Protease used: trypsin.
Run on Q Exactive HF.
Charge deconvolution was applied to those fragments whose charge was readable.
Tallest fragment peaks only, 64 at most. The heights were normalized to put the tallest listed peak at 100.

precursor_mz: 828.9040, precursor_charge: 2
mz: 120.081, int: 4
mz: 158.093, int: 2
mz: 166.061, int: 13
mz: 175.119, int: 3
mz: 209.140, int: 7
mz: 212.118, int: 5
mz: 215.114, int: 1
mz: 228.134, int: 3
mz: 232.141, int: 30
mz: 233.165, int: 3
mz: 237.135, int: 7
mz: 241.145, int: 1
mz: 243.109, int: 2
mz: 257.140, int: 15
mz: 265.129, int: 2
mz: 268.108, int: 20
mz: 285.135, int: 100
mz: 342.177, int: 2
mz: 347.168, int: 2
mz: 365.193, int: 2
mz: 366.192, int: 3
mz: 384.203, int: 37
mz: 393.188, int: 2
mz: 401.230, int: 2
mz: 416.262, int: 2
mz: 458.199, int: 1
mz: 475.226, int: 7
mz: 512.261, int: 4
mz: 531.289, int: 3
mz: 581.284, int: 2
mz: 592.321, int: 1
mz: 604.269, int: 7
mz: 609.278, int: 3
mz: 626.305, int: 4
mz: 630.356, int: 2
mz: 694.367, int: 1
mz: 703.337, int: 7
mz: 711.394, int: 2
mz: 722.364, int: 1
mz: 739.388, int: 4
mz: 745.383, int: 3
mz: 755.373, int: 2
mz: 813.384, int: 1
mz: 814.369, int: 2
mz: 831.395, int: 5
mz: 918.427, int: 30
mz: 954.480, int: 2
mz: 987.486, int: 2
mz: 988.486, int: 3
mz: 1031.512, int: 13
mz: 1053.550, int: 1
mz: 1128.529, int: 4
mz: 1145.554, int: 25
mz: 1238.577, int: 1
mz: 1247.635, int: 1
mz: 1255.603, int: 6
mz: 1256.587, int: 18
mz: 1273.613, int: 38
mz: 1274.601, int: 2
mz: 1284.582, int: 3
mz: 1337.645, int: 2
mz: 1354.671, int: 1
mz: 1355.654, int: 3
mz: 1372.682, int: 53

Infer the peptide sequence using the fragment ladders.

For the precursor at m/z 828.9040 in charge state 2+, the neutral mass is 1655.793 Da.

The y-ion series, read from the C-terminus, with a start of 19.018 (water plus a proton):
y1 175.119: +156.101 = R
y2 232.141: +57.022 = G
y3 347.168: +115.027 = D
y4 475.226: +128.058 = Q
y5 604.269: +129.043 = E
y6 703.337: +99.068 = V
y7 831.395: +128.058 = Q
y8 918.427: +87.032 = S
y9 1031.512: +113.085 = L/I
y10 1145.554: +114.042 = N
y11 1273.613: +128.059 = Q
y12 1372.682: +99.069 = V
From the last y ion to the whole peptide (MH+): 284.12 = a gap consistent with F + H

Reading the b ions from the N-terminus, with a proton (1.007) as the start:
b2 285.135: +284.128 = a gap consistent with F + H
b3 384.203: +99.068 = V
b4 512.261: +128.058 = Q
b5 626.305: +114.044 = N
b6 739.388: +113.083 = L/I
b8 954.480: +215.092 = a gap consistent with N + T, or Q + S
b9 1053.550: +99.070 = V

Together the steps give {284.128}VQNLSQVEQDGR, with each open stretch written as its mass. L is written for L/I.

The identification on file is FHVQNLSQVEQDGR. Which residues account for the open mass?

The gap of 284.128 is FH, calculated 284.127.
Whole peptide: calculated 1655.802 Da, measured 1655.793.

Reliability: 99%
Peak assignments: 285.135 -> b2; 1372.682 -> y12; 1273.613 -> y11; 384.203 -> b3; 918.427 -> y8; 232.141 -> y2; 1145.554 -> y10; 1256.587 -> y11-NH3; 257.140 -> a2; 1031.512 -> y9; 604.269 -> y5; 475.226 -> y4; 237.135 -> int. HV; 703.337 -> y6; 209.140 -> int. HV-CO; 1255.603 -> y11-H2O; 831.395 -> y7; 739.388 -> b6; 512.261 -> b4; 120.081 -> immonium F; 626.305 -> b5; 1128.529 -> y10-NH3; 175.119 -> y1; 366.192 -> b3-H2O; 1355.654 -> y12-NH3; 609.278 -> b5-NH3; 228.134 -> int. VQ; 347.168 -> y3; 814.369 -> y7-NH3; 365.193 -> int. HVQ; 711.394 -> a6; 342.177 -> int. VQN; 755.373 -> y13^2; 158.093 -> y1-NH3; 954.480 -> b8; 243.109 -> int. QN; 458.199 -> y4-NH3; 1354.671 -> y12-H2O; 215.114 -> y2-NH3; 1053.550 -> b9; 813.384 -> y7-H2O; 722.364 -> b6-NH3